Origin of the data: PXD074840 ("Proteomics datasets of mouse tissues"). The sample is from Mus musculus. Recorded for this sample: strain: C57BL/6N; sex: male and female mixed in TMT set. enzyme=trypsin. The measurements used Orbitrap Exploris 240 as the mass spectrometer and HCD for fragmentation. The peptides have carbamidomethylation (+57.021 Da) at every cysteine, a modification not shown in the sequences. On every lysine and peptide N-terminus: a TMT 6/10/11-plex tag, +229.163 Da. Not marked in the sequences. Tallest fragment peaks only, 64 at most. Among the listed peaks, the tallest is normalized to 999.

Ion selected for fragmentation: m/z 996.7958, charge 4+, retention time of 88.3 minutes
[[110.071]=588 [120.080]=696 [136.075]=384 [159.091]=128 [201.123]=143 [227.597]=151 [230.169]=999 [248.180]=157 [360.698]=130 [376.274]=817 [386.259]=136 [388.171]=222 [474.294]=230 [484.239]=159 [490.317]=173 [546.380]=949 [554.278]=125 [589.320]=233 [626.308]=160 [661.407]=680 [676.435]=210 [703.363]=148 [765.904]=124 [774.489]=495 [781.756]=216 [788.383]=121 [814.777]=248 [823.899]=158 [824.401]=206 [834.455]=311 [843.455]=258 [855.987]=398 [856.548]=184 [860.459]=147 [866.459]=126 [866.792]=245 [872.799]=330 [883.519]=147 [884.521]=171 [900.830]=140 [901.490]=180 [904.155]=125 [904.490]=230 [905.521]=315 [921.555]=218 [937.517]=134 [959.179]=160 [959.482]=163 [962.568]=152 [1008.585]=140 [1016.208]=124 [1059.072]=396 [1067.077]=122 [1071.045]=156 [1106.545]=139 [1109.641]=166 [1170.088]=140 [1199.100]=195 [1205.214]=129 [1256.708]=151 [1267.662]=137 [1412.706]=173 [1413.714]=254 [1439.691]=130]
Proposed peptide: LMDNQQFQFGHALKPQVSSIFTSFLDGLK
Match confidence: 99%
Calculated mass: 3983.1588 Da
Precursor error: -1.2 ppm
Cleavages seen: 17 of 28
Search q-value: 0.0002
From protein: Alkyldihydroxyacetonephosphate synthase, peroxisomal (Agps, Q8C0I1)
Order not fixed by the main ion series: L1-M2, Q8-H11, L13-K14, P15-S18, S19-I20, G27-L28
Interpreted peaks: H immonium 110.071, F immonium 120.080, internal SI 201.123, cleaved tag 230.169, y1+ 376.274, b2+ 474.294, y3+ 546.380, b3+ 589.320, y4+ 661.407, b4+ 703.363, y5+ 774.489, b11++ 788.383, b12++ 823.899, b12++ M+1 824.401, b18+++ 843.455, y6+ 921.555, b21+++ 959.179, b6+ 959.482, y7+ 1008.585, b14++ 1059.072, b7+ 1106.545, y8+ 1109.641, y18++ 1205.214, y9+ 1256.708